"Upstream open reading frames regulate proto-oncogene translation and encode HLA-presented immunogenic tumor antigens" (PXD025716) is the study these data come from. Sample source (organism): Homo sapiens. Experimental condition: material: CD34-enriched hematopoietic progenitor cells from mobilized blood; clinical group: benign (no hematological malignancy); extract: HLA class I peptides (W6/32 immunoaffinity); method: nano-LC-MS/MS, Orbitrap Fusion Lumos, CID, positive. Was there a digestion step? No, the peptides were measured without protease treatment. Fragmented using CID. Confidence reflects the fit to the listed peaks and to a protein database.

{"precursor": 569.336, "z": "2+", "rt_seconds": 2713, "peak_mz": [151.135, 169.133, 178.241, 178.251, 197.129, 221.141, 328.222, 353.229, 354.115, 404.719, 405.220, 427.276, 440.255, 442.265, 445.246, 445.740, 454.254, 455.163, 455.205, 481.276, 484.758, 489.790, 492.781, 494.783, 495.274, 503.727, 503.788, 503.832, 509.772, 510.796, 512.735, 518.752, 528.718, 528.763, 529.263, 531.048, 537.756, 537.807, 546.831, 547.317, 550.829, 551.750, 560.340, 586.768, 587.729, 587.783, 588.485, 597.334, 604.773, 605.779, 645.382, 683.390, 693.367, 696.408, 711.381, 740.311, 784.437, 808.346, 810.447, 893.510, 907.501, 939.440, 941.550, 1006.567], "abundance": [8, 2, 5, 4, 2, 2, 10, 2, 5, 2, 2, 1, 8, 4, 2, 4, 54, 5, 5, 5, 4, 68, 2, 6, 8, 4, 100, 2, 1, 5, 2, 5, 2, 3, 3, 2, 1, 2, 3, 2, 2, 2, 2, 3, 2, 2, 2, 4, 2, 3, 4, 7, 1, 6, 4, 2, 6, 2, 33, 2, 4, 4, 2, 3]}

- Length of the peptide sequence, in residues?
  Number of residues: 10.

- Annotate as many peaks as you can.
  169.133  a2
197.129  b2
328.222  y3
353.229  b3
442.265  y4
445.246  b8-H2O++
445.740  b8-NH3++
454.254  b8++
494.783  b9-H2O++
495.274  b9-NH3++
503.788  b9++
510.796  y9-H2O++
597.334  PRTLE internal
696.408  b6
711.381  PRTLEN internal
810.447  b7
907.501  b8
941.550  y8
1006.567  b9

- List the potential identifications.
  VPRTLENPVL
Certainty: 0.99

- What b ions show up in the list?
  b2, b3, b6, b7, b8 and b9.

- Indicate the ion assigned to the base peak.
  m/z 503.788: b9++, the first 9 residues (VPRTLENPV), charge 2+.

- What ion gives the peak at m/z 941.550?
  It is y8 at m/z 941.550: the last 8 residues (RTLENPVL), charge 1+.

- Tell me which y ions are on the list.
  y3, y4 and y8.